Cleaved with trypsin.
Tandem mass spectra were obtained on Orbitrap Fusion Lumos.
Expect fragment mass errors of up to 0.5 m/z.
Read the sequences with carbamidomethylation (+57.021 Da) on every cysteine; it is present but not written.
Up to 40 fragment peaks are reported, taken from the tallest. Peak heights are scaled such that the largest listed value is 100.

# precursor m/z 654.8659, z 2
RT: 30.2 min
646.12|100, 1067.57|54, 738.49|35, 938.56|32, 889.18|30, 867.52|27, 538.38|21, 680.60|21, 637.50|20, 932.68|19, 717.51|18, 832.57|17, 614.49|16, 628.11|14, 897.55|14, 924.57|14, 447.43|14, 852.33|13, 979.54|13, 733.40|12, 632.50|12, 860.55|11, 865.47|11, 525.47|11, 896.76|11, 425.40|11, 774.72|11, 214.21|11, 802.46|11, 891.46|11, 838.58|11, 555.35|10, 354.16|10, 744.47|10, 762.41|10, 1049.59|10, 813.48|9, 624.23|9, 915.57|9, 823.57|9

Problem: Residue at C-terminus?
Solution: R (arginine).

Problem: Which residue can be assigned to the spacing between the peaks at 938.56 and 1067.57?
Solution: Here the gap is 129.01, a match for glutamate (E) with its residue mass of 129.04.

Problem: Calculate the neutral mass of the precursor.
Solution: Evaluating 2 × (m/z − 1.00728) gives 1307.717 Da.

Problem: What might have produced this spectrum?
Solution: QLEAESIHILR (prob. 99%)

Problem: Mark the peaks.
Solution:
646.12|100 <precursor-H2O++>, 1067.57|54 <y9>, 738.49|35 <y6>, 938.56|32 <y8>, 889.18|30 <none>, 867.52|27 <y7>, 538.38|21 <y4>, 680.60|21 <none>, 637.50|20 <none>, 932.68|19 <none>, 717.51|18 <none>, 832.57|17 <none>, 614.49|16 <none>, 628.11|14 <none>, 897.55|14 <none>, 924.57|14 <none>, 447.43|14 <none>, 852.33|13 <none>, 979.54|13 <none>, 733.40|12 <none>, 632.50|12 <none>, 860.55|11 <none>, 865.47|11 <none>, 525.47|11 <none>, 896.76|11 <none>, 425.40|11 <none>, 774.72|11 <none>, 214.21|11 <a2>, 802.46|11 <none>, 891.46|11 <b8-NH3>, 838.58|11 <none>, 555.35|10 <none>, 354.16|10 <b3-NH3>, 744.47|10 <none>, 762.41|10 <none>, 1049.59|10 <y9-H2O>, 813.48|9 <none>, 624.23|9 <none>, 915.57|9 <none>, 823.57|9 <none>

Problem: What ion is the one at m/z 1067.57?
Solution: The annotation at m/z 1067.57 is y9, which stands for the last 9 residues (EAESIHILR), charge 1+.

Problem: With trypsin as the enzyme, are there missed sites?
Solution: None were missed.

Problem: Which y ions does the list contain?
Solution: y4, y6, y7, y8 and y9.